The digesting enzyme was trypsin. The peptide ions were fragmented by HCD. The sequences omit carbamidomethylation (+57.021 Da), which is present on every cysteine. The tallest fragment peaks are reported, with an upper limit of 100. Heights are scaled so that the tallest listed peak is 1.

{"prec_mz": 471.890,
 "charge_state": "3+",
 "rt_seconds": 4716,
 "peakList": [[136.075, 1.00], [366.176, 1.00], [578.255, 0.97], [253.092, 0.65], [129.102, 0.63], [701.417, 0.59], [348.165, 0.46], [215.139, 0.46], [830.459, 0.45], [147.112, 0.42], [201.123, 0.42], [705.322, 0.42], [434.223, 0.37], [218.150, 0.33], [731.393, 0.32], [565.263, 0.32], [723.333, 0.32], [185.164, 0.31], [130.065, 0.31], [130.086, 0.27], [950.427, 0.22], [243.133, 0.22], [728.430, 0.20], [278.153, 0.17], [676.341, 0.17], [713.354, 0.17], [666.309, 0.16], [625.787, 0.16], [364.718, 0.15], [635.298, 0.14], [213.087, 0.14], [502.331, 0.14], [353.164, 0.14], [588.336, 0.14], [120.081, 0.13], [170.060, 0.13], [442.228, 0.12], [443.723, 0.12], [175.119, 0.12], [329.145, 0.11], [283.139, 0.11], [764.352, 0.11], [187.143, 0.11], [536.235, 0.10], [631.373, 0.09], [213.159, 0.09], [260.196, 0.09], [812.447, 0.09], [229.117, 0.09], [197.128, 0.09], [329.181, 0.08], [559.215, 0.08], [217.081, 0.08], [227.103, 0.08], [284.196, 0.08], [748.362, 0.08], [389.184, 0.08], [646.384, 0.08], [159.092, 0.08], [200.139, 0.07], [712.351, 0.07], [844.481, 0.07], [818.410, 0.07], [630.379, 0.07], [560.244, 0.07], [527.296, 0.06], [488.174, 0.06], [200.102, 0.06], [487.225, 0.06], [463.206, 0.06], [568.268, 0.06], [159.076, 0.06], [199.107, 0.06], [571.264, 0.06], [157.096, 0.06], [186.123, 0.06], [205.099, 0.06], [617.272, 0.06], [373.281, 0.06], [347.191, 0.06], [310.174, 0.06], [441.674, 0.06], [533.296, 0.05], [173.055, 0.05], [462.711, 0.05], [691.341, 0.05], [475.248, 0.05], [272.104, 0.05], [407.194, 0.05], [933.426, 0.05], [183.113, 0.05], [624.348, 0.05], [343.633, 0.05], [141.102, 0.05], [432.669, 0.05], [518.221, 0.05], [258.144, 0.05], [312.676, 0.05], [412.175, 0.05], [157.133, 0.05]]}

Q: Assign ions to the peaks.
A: y1 (147.112), y2 (218.150), y3 (347.191), y4 (434.223), y5 (565.263), y5(2+) (283.139), y6 (666.309), y7 (723.333), b2 (253.092), b3 (366.176), b5 (578.255), b6 (691.341), b7 (748.362), y1-H2O (129.102), y1-NH3 (130.086), y2-H2O (200.139), y2-NH3 (201.123), y3-H2O (329.181), y7-H2O (705.322), y7-H2O(2+) (353.164), y8-H2O (818.410), y9-H2O (933.426), b3-H2O (348.165), b5-H2O (560.244)

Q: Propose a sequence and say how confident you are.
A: HDIPDLGTMSEAK
P(correct): 99%